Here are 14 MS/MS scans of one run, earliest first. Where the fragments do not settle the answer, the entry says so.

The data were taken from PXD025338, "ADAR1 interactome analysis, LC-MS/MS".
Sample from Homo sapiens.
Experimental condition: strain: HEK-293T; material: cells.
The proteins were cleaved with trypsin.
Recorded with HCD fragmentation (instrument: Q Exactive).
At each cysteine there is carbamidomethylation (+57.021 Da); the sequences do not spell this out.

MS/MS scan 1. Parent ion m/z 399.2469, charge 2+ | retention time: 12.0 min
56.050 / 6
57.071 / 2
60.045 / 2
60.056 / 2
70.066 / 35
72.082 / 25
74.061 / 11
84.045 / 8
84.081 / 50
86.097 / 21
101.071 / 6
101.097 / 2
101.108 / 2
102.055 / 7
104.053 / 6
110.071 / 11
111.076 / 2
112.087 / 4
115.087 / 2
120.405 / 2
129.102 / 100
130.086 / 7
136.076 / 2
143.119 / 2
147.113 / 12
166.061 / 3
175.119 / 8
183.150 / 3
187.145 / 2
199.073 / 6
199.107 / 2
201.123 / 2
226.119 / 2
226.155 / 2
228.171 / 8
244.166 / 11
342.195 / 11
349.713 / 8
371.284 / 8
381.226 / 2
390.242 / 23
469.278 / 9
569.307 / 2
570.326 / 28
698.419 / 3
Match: VKTPQPK (confidence 0.90)
Calculated mass: 796.4807 Da; Share of listed intensity explained: 73%; Protein match: Histone H1.3 (H1-3, P16402)
Annotation:
ion	m/z
y1-18	129.102
imm(K-17)	84.081
imm(P)	70.066
y5	570.326
imm(V)	72.082
parent-18^2	390.242
y1	147.113
y2	244.166
imm(T)	74.061
y4	469.278
y6^2	349.713
b2	228.171
imm(Q-17)	84.045
y1-17	130.086
imm(Q)	101.071
y6	698.419
imm(K)	101.108
y2-18	226.155

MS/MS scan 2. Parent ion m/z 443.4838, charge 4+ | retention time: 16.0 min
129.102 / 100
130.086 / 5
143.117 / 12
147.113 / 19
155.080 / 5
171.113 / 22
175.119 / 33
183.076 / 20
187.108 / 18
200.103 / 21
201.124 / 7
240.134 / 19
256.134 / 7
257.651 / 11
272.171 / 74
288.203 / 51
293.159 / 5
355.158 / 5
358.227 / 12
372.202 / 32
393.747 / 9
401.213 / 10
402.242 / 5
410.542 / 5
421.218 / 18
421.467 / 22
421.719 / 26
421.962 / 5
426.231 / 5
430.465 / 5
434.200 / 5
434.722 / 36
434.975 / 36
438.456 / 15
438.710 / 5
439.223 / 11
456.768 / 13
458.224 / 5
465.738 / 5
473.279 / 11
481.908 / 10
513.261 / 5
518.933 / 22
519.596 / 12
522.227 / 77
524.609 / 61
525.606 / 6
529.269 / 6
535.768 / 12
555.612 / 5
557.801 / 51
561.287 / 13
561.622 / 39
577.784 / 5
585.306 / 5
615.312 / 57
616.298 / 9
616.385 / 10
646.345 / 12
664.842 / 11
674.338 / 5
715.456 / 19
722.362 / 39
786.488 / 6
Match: unidentified

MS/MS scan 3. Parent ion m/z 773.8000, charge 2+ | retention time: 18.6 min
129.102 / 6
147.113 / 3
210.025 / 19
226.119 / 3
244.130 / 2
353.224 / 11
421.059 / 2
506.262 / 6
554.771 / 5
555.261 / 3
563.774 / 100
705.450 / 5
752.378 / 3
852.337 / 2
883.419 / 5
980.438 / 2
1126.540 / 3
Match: no confident match

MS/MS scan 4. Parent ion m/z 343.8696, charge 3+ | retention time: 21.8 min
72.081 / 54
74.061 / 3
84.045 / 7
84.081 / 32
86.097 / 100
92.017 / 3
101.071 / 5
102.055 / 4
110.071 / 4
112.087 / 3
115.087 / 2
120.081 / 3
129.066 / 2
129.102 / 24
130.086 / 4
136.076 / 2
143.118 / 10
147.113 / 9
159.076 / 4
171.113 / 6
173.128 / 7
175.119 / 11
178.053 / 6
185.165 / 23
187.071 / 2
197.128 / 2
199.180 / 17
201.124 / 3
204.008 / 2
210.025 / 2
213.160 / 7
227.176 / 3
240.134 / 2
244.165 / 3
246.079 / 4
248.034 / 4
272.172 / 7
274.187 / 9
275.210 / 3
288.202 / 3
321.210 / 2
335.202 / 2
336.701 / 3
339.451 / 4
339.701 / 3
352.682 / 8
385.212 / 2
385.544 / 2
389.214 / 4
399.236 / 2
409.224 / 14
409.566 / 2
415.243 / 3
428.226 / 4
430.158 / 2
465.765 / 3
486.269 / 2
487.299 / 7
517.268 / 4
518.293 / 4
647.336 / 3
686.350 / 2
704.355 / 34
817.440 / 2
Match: no reliable match

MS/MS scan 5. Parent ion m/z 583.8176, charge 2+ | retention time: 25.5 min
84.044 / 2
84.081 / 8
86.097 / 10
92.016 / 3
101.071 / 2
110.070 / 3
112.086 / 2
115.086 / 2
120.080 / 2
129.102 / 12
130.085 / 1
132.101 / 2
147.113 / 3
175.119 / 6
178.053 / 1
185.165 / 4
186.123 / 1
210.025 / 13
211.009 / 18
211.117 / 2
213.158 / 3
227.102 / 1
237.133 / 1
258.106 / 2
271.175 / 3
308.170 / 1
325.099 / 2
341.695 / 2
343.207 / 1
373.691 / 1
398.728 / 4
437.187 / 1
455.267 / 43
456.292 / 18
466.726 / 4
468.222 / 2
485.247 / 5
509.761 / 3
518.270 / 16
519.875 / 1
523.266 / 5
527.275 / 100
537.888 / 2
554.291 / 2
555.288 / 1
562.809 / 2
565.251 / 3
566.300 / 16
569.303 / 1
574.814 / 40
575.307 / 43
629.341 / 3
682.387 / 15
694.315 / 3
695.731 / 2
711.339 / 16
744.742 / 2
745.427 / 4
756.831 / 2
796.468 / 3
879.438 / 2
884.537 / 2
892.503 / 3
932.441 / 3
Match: no reliable match

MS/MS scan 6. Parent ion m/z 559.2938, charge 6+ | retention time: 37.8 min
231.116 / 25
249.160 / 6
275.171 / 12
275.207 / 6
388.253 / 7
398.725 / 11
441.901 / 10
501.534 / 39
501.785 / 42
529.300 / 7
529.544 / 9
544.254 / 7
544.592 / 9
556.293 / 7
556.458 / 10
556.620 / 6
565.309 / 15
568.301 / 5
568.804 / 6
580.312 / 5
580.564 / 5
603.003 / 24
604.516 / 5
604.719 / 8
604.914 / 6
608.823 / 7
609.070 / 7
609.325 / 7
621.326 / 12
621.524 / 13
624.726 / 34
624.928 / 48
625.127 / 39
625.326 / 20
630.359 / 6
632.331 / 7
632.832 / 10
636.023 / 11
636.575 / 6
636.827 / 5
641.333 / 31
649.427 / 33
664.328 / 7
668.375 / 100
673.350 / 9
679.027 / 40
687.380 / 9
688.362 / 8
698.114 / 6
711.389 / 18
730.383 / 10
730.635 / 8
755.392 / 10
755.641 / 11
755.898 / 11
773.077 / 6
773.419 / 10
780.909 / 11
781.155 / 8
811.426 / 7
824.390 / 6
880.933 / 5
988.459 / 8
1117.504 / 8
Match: unidentified

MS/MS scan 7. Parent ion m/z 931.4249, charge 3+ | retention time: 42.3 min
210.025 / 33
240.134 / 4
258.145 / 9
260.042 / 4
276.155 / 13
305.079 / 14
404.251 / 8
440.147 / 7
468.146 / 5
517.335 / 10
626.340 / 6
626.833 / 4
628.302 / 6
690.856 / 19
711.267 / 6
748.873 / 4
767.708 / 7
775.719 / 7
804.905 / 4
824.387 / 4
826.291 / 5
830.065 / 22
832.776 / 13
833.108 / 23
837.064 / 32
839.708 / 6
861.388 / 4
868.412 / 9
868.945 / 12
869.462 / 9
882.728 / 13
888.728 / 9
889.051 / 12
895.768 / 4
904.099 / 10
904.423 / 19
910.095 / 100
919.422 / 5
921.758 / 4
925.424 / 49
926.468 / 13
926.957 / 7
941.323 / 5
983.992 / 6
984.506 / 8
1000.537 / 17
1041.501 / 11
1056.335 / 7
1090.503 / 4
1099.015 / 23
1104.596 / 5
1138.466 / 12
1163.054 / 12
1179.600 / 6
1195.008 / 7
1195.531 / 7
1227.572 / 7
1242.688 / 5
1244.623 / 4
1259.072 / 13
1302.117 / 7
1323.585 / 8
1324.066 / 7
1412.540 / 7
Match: no reliable match

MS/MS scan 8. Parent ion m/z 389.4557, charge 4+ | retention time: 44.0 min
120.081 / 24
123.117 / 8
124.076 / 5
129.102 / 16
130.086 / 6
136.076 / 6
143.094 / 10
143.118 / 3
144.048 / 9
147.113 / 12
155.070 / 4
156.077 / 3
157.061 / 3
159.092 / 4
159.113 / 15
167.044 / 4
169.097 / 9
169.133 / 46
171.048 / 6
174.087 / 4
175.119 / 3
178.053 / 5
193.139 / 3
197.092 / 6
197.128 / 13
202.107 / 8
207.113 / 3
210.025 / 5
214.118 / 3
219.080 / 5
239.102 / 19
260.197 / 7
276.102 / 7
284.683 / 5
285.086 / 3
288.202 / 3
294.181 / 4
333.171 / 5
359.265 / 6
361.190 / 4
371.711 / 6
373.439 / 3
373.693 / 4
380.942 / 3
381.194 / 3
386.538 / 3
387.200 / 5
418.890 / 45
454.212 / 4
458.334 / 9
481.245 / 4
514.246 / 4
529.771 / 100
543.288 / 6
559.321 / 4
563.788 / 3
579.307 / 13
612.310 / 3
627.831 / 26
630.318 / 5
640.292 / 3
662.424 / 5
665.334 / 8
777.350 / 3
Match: not identified

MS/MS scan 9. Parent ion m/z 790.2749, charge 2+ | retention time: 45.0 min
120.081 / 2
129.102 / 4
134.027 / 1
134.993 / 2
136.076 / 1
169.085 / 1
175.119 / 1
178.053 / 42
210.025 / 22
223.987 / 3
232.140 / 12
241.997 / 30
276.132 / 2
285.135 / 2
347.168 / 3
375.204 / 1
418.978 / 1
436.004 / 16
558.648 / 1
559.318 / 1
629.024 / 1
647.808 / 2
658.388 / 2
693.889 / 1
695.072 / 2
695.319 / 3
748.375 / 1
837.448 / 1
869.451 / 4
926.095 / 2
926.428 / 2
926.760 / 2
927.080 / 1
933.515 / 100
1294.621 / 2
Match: no peptide assigned

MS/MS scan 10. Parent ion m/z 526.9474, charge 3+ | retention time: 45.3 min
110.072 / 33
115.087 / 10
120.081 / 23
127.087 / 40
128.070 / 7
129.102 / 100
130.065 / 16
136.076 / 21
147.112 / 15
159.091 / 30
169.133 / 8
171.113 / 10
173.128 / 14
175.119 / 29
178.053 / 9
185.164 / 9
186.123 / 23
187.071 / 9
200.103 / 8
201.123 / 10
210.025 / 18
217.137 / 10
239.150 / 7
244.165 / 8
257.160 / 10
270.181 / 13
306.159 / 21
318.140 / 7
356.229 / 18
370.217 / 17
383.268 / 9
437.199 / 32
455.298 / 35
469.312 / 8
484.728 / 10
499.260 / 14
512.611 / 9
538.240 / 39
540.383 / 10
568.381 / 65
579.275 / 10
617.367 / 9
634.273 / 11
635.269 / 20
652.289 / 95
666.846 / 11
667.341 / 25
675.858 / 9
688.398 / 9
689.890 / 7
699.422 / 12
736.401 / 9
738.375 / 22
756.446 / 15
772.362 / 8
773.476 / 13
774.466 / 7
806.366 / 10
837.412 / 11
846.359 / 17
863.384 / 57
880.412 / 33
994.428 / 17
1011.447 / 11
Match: none found

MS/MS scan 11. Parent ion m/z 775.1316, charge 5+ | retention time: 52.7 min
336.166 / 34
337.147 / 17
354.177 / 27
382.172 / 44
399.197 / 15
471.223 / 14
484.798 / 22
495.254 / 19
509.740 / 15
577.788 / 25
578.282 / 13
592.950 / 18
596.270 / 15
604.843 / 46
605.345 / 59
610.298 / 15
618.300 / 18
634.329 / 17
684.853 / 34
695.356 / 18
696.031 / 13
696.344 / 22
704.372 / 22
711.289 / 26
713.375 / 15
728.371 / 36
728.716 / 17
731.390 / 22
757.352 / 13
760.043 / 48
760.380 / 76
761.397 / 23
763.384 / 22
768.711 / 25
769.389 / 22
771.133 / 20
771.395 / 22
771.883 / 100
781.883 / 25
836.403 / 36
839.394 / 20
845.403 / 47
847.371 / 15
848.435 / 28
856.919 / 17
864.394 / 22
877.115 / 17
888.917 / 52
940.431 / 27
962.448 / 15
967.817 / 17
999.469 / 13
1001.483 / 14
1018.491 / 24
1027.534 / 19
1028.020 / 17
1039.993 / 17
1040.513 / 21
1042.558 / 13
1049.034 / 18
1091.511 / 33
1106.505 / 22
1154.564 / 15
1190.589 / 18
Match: no peptide assigned

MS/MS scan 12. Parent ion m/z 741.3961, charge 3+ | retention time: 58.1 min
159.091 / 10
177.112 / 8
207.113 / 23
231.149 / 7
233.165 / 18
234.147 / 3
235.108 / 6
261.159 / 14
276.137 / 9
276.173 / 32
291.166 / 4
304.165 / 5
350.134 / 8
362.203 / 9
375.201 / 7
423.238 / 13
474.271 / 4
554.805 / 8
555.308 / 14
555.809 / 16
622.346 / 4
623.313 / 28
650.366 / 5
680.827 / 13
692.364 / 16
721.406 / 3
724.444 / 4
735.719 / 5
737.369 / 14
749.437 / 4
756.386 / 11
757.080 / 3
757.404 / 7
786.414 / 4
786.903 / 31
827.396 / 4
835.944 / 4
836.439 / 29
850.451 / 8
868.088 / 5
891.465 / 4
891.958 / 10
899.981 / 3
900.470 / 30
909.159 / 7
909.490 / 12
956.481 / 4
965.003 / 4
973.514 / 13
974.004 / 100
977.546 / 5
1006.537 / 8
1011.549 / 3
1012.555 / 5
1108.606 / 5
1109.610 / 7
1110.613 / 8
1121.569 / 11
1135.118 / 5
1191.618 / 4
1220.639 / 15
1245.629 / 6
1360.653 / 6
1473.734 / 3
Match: not identified

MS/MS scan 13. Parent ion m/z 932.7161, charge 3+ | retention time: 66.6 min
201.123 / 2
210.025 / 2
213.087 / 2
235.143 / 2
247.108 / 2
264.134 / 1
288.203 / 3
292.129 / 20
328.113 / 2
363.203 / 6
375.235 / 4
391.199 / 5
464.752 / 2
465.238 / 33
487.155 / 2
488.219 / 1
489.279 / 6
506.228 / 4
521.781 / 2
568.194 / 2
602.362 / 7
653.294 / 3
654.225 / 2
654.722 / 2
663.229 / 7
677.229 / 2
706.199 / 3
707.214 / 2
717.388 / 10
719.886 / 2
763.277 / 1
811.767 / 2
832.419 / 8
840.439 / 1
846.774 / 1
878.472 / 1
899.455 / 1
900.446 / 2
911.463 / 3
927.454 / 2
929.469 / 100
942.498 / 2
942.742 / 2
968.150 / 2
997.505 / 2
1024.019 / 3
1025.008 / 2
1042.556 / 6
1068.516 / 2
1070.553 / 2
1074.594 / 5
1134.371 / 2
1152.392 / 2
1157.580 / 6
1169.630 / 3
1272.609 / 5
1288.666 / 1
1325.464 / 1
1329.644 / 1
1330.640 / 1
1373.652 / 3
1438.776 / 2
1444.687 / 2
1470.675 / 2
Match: not identified

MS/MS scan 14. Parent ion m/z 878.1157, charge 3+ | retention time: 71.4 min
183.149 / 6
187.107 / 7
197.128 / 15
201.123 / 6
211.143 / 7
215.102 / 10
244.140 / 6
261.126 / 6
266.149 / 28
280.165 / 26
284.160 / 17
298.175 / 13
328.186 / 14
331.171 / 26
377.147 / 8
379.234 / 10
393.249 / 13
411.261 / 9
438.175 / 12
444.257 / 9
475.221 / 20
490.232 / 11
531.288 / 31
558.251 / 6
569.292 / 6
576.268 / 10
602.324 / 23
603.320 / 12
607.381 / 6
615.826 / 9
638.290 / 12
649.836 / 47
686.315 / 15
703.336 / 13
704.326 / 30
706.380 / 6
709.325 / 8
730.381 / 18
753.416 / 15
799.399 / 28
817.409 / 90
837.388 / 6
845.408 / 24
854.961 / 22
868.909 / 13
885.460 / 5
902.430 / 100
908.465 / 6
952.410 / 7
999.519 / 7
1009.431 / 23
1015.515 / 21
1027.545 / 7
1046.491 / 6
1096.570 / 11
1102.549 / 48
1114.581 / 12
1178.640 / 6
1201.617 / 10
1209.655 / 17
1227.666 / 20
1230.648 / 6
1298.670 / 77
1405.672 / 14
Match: unassigned